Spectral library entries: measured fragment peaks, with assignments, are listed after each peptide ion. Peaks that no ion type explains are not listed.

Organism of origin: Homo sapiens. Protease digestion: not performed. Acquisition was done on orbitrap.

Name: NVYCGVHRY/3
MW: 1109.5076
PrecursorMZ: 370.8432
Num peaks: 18
110.071 152 Imm-H
136.076 893 Imm-Y
186.124 309 a2
197.092 68 b2-NH3
239.085 140 internal YC-CO
267.080 40 internal YC
294.168 43 internal HR
321.155 43 y2-NH3
338.182 154 y2
449.205 42 y7++
458.215 64 y3-NH3
475.241 890 y3
574.311 167 y4
631.331 551 y5
717.314 66 y6-NH3
734.340 999 y6
880.379 57 y7-NH3
897.406 45 y7
Confidence: firm